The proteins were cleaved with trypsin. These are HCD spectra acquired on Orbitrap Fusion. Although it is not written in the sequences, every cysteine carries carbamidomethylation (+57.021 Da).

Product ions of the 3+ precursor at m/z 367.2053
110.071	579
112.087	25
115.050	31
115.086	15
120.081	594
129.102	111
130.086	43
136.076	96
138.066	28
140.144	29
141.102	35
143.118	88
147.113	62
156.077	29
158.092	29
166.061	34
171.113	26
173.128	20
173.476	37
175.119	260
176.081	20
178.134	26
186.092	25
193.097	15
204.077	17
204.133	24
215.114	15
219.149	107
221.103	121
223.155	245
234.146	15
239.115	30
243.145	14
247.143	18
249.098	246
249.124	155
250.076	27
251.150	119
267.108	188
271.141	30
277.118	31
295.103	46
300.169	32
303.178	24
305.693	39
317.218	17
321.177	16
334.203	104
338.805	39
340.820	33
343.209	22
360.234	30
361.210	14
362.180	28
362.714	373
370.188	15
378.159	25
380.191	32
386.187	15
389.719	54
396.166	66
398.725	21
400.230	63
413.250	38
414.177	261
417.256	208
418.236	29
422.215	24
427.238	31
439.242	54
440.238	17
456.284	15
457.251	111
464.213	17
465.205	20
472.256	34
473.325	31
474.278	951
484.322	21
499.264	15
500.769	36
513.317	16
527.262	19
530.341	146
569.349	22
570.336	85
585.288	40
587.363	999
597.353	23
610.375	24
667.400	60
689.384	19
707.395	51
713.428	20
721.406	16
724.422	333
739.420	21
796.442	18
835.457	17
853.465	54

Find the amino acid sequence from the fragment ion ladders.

In neutral form, the 3+ precursor at m/z 367.2053 has a mass of 1098.594 Da.

y ions in order from the C-terminus, measured from water plus a proton (19.018):
y1 175.119: +156.101 = R
y(n) 417.256: +242.137 = a gap that may be E + L/I, or K + N (this step gives no order)
y(n) 474.278: +57.022 = G
y(n) 587.363: +113.085 = L/I
y(n) 724.422: +137.059 = H
y(n) 853.465: +129.043 = E
How far from the last y ion to MH+? 246.14 = a gap that may be F + V (this step gives no order)

Result: [246.14 Da]EHLG[242.137 Da]R, incomplete where a mass is shown. L is written for L/I.

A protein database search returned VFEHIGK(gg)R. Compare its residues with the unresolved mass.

246.14 = VF (calculated 246.137)
242.137 = K(gg) (calculated 242.138)
Peptide mass: 1098.593 Da (calculated).

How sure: high, 99%
Interpreted peaks:
* 110.07 = imm. H
* 112.09 = imm. R-NH3
* 120.08 = imm. F
* 143.12 = internal IG-CO
* 158.09 = y1-NH3+
* 171.11 = internal IG
* 175.12 = y1+
* 219.15 = a2+
* 223.16 = internal HI-CO
* 239.12 = internal EH-CO
* 247.14 = b2+
* 249.10 = internal EH-H2O
* 249.12 = internal FE-CO
* 251.15 = internal HI
* 267.11 = internal EH
* 277.12 = internal FE
* 300.17 = internal GK(gg)
* 362.18 = internal EHI-H2O
* 362.71 = y5++
* 380.19 = internal EHI
* 396.17 = internal FEH-H2O
* 400.23 = y2-NH3+
* 413.25 = internal IGK(gg)
* 414.18 = internal FEH
* 417.26 = y2+
* 427.24 = y6++
* 457.25 = y3-NH3+
* 474.28 = y3+
* 500.77 = y7++
* 527.26 = internal FEHI
* 569.35 = y4-H2O+
* 570.34 = y4-NH3+
* 587.36 = y4+
* 707.40 = y5-NH3+
* 724.42 = y5+
* 835.46 = y6-H2O+
* 853.47 = y6+